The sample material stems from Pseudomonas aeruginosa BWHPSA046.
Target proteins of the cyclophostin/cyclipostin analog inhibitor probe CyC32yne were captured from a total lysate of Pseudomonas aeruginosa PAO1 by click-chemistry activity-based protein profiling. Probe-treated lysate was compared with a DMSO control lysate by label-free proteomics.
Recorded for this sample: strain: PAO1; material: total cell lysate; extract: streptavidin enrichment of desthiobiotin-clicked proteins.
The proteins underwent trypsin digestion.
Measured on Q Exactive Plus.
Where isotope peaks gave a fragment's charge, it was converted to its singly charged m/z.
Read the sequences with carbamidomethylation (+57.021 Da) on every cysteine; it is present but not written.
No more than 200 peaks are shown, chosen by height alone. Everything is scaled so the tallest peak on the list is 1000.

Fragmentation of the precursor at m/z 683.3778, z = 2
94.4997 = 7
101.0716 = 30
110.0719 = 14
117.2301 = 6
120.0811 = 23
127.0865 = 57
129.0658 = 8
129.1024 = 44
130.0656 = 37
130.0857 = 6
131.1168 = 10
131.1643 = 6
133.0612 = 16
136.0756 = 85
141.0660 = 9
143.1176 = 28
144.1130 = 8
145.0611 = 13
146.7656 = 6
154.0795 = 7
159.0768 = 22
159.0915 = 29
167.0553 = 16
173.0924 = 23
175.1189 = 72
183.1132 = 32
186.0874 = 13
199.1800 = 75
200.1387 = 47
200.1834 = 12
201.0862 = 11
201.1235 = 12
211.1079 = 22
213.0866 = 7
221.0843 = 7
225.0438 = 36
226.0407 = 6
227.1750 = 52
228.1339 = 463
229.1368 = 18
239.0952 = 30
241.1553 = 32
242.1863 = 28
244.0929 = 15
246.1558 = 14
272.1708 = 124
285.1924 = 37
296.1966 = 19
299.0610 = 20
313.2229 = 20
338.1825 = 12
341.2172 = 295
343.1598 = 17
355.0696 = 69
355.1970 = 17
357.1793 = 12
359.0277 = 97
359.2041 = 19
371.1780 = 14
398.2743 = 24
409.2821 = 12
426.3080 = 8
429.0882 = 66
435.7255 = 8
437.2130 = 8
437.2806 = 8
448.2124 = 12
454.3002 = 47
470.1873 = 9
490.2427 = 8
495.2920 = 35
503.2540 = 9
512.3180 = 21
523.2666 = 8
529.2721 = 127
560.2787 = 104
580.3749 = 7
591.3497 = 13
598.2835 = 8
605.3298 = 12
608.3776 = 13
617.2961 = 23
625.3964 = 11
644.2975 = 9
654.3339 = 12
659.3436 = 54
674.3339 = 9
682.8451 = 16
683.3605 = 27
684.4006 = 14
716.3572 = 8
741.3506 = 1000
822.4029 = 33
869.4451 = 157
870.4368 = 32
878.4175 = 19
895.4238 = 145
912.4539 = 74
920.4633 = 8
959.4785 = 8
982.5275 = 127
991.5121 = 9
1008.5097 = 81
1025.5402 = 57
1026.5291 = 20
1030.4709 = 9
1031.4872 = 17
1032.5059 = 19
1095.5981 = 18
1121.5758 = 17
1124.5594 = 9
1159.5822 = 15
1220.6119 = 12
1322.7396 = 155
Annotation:
175.1189 y1
272.1708 y2
529.2721 y4
644.2975 y5
741.3506 y6
371.1780 y6 2+
912.4539 y7
1025.5402 y8
228.1339 b2
341.2172 b3
454.3002 b4
625.3964 b5
895.4238 y7-NH3
448.2124 y7-NH3 2+
1008.5097 y8-NH3
1121.5758 y9-NH3
211.1079 b2-NH3
437.2806 b4-NH3
608.3776 b5-NH3
200.1387 a2
313.2229 a3
426.3080 a4
199.1800 int(IL-CO)
213.0866 int(PD)
227.1750 int(IL)
244.0929 int(DQ)
285.1924 int(LK[+43.0058])
398.2743 int(ILK[+43.0058])
470.1873 int(PDQE)
512.3180 int(NILK[+43.0058])
101.0716 immonium Q
200.1834 int(IL-CO) M+1
229.1368 b2 M+1
Potential peptides:
* LNILK[+43.0058]PDQEPR (0.90)
Modifications: carbamylation on K5; Elemental formula: C59H100N18O19; Precursor error: -0.1 ppm; Intensity explained: 58%; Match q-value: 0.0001; Organism: Pseudomonas aeruginosa; Residues the ladder does not order: L1-N2, Q8-E9